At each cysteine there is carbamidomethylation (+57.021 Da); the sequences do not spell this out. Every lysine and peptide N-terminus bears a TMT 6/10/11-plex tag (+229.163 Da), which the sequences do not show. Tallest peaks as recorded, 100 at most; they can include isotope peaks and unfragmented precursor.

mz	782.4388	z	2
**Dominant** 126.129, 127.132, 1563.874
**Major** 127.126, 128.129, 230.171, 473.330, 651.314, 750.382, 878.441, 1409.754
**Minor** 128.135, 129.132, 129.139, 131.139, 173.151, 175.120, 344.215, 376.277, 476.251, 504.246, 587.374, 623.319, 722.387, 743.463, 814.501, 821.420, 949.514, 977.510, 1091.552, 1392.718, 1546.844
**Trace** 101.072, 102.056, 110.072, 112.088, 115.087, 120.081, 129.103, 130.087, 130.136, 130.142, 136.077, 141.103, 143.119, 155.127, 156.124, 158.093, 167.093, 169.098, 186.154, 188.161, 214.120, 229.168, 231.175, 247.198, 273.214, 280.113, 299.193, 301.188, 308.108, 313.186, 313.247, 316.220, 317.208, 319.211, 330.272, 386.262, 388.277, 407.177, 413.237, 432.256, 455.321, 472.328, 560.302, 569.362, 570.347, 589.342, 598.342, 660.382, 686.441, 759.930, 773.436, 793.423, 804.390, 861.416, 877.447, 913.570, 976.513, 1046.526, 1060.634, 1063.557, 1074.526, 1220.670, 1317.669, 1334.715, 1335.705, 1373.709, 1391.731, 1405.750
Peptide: NCFVAGVNPK (high, 99%)
Formula: C64[13C]8H116N16[15N]2O18S
Precursor mass error: -0.9 ppm
Explained intensity: 87%
Bonds covered: 9 of 9
Peaks accounted for:
120.08 → imm(F)
126.13 → reporter
127.13 → reporter
127.13 → reporter
128.13 → reporter
128.14 → reporter
129.13 → reporter
129.14 → reporter
130.14 → reporter
130.14 → reporter
131.14 → reporter
214.12 → internal VN
230.17 → intact tag
231.18 → intact tag iso1
280.11 → internal CF-28
308.11 → internal CF
316.22 → a1
344.22 → b1
376.28 → y1
407.18 → internal CFV
455.32 → y2-18
473.33 → y2
476.25 → a2
504.25 → b2
569.36 → y3-18
570.35 → y3-17
587.37 → y3
623.32 → a3
651.31 → b3
686.44 → y4
722.39 → a4
743.46 → y5
750.38 → b4
773.44 → precursor-18^2
793.42 → a5
804.39 → b5-17
814.50 → y6
821.42 → b5
861.42 → b6-17
878.44 → b6
913.57 → y7
949.51 → a7
977.51 → b7
1060.63 → y8
1063.56 → a8
1074.53 → b8-17
1091.55 → b8
1220.67 → y9
1563.87 → precursor

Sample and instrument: In terms of species, the sample is from Cupriavidus necator H16. The sample: strain: H16; material: cells. Proteins were cut into peptides with trypsin. Instrument | Q Exactive. Fragment peaks have been charge-reduced to 1+ wherever their charge could be determined.